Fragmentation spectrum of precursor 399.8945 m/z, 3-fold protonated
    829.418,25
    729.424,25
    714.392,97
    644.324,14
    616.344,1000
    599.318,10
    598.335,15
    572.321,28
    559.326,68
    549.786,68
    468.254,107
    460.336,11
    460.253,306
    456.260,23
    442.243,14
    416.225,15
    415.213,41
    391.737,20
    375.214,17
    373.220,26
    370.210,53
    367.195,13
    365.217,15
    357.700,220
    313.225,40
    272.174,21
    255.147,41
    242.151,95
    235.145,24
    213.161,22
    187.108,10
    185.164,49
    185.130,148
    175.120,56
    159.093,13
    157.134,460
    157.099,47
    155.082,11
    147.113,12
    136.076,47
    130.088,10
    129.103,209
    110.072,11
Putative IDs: {"GVLVDPGGEAKR": 0.90}
Backbone bonds with an ion: 4 of 11
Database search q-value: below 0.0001
Protein: Beta-lactamase domain protein (DEACI_2376, A0A8S0W8B6)
Protein positions: 25-36
Taxon: Acididesulfobacillus acetoxydans
Neutral mass: 1196.662 Da
Annotation: 175.120 y1, 714.392 y7, 357.700 y7^2, 829.418 y8, 415.213 y8^2, 157.099 b2, 129.103 a2
Further peaks fit a co-eluting peptide: ALGVSTPR (2+, m/z 400.74): 185.130 b2, 242.151 b3, 272.174 y2, 373.220 y3, 460.253 y4, 559.326 y5, 616.344 y6, 729.424 y7

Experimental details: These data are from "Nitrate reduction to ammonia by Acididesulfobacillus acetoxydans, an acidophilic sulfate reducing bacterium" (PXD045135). The biological material was derived from Acididesulfobacillus acetoxydans. Sample details: strain: DSM 29876; material: cells; medium: anoxic basal medium with glycerol and yeast extract; time: mid-exponential phase; treatment: nitrate as electron acceptor (20 mM nitrate). Protein cleavage by trypsin. Mass spectrometer Orbitrap Exploris 480, fragmentation HCD.